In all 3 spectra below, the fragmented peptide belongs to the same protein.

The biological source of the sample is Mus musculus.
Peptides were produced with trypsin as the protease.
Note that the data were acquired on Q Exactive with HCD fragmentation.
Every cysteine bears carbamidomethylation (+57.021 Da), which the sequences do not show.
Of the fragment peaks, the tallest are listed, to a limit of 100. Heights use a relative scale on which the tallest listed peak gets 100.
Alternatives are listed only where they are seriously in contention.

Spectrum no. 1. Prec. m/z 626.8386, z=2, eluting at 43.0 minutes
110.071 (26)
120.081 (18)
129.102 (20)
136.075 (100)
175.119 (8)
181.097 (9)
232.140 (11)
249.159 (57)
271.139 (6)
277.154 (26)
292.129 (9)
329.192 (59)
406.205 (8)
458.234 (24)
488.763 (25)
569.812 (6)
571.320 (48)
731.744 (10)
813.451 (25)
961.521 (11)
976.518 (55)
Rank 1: YLYK(+114.04)LEPGR
Match confidence: high
Fragment matches: imm(Y) 136.075, y1 175.119, y2 232.140, a2 249.159, b2 277.154, y3 329.192, int(YK(+114.04)) 406.205, y4 458.234, y7 2+ 488.763, y5 571.320, y6 813.451, y7 976.518

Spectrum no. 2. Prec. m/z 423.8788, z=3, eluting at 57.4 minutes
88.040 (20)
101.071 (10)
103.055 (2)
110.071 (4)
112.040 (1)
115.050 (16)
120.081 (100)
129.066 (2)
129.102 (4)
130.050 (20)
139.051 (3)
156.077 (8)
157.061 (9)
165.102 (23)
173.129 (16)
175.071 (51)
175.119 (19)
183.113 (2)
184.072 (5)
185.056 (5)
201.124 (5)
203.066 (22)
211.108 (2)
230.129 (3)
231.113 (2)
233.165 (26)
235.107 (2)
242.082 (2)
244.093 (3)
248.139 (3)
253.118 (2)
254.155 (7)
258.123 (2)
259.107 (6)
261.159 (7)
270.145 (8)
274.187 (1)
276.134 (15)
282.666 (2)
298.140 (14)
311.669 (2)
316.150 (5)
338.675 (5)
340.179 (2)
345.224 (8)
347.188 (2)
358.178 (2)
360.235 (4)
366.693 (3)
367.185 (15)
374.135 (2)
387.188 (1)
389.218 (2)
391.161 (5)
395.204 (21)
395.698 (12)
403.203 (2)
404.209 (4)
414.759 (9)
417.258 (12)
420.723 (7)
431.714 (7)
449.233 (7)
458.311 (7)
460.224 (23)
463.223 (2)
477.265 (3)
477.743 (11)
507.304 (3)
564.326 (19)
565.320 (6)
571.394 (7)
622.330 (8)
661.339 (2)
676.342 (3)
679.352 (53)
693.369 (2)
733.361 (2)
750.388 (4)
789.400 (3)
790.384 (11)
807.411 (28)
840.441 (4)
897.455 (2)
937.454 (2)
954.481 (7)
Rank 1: DSLFQDFK(+114.04)R
Match confidence: high
Fragment matches: a1 88.040, imm(Q) 101.071, imm(F) 120.081, int(SL-CO) 173.129, a2 175.071, y1 175.119, int(SL-H2O) 183.113, b2-H2O 185.056, int(SL) 201.124, b2 203.066, int(LF-CO) 233.165, int(QD) 244.093, int(FQ-CO) 248.139, int(LF) 261.159, int(FQ) 276.134, y3 2+ 282.666, b3-H2O 298.140, b3 316.150, y4 2+ 340.179, int(LFQ) 389.218, int(FQD) 391.161, y5-H2O 2+ 395.204, y5-NH3 2+ 395.698, y5 2+ 404.209, y2 417.258, b4 463.223, y6 2+ 477.743, y3 564.326, y4-H2O 661.339, y4 679.352, y5-H2O 789.400, y5-NH3 790.384, y5 807.411, y6-NH3 937.454, y6 954.481

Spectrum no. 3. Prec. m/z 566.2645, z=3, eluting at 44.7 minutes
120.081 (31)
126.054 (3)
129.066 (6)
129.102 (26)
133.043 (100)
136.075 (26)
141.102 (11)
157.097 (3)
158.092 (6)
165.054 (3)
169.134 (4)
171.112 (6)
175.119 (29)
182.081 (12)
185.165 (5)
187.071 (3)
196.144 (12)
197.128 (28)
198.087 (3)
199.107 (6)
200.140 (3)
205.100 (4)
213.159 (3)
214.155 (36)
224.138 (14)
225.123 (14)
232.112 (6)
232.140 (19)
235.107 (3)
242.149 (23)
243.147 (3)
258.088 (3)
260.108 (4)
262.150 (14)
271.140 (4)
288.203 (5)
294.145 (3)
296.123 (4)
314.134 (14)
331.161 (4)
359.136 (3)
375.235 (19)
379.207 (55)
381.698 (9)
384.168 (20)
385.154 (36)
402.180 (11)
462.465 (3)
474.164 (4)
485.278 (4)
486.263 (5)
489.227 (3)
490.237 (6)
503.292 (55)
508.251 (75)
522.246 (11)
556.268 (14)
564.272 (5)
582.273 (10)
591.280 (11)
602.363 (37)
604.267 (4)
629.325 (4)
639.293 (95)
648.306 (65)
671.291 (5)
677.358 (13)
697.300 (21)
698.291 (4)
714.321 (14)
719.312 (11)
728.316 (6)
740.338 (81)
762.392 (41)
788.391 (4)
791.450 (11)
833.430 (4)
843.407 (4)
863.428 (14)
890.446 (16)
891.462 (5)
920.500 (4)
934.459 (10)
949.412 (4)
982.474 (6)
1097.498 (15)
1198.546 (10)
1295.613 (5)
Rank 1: QLCPTDK(+114.04)TMEFGR
Match confidence: high
Fragment matches: imm(F) 120.081, imm(C(cam)) 133.043, y1-NH3 158.092, int(PT-CO) 171.112, y1 175.119, int(PT) 199.107, a2 214.155, b2-H2O 224.138, b2-NH3 225.123, y2 232.140, b2 242.149, int(CP) 258.088, int(PTD-H2O) 296.123, int(PTD) 314.134, int(CPT) 359.136, y3 379.207, b3-H2O 384.168, b3-NH3 385.154, b3 402.180, int(CPTD) 474.164, y4-H2O 490.237, y4 508.251, int(PTDK(+114.04)) 556.268, b5-H2O 582.273, y5 639.293, y10 2+ 648.306, b6-H2O 697.300, y11-H2O 2+ 719.312, y11 2+ 728.316, y6 740.338, y7 982.474, y8 1097.498, y9 1198.546, y10 1295.613

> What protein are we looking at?
Unconventional myosin-Ig (Myo1g, Q5SUA5).

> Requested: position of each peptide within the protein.
QLCPTDKTMEFGR (507-519), DSLFQDFKR (543-551), YLYKLEPGR (901-909).

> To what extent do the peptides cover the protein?
The sequence coverage is 31 of 1024 residues, equal to 3%.